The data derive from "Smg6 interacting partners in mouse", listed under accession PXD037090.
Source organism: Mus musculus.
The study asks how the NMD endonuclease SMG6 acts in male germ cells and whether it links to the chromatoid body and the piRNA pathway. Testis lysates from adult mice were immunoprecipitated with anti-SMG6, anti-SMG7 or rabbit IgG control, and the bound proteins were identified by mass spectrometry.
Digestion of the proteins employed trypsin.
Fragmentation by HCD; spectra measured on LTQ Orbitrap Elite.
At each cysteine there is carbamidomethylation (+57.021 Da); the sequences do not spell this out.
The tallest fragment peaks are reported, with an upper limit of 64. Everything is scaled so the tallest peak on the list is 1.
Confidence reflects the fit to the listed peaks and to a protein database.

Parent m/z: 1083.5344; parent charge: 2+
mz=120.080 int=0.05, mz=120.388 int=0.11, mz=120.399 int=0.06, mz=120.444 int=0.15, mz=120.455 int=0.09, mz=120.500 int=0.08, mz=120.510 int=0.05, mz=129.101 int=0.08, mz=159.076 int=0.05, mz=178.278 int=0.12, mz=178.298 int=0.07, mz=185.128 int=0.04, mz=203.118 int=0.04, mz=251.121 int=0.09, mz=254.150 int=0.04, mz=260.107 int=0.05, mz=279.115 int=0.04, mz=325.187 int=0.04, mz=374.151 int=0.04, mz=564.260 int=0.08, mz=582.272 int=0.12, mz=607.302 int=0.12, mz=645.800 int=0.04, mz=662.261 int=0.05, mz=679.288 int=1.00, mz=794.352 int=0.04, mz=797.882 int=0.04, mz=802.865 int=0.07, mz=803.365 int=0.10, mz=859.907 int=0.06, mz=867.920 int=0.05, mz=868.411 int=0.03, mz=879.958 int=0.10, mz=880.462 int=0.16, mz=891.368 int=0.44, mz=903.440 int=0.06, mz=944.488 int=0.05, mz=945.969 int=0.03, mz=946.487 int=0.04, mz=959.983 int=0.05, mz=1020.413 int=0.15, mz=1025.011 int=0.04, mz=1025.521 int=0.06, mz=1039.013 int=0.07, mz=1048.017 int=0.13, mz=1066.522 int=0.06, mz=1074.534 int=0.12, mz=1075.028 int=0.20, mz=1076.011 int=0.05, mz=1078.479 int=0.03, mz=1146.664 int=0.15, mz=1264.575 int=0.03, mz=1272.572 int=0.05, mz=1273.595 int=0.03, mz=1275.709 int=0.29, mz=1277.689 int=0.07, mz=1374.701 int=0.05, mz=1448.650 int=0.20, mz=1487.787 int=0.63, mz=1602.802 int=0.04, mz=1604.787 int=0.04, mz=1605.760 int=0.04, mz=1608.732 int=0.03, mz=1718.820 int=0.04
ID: FMERDPDELRFNAIALSAA
Reliability: 0.99
Modified residues: none
Formula: C95H148N26O30S
Mass error: -1.5 ppm
Share of listed intensity explained: 63%
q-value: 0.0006
Precursor neutral mass: 2165.054 Da
Order not shown by the fragments: F1-M2, P6-D7, L9-I14, S17-A18
Fragment ions:
ion	m/z
y(11)	1146.664
y(12)	1275.709
y(14)	1487.787
y(15)	1602.802
y(16)^2	879.958
y(17)^2	944.488
b(2)	279.115
b(4)	564.260
b(5)	679.288
b(7)	891.368
b(8)	1020.413
b(14)^2	867.920
b(15)^2	903.440
b(16)^2	959.983
b(18)^2	1039.013
b(5)-NH3	662.261
b(10)-NH3	1272.572
b(13)-NH3^2	802.865
a(2)	251.121
precursor-H2O^2	1074.534
precursor-NH3^2	1075.028
SA internal	159.076
AI internal	185.128
imm. F	120.080
b(13)-NH3^2+i	803.365
y(16)^2+i	880.462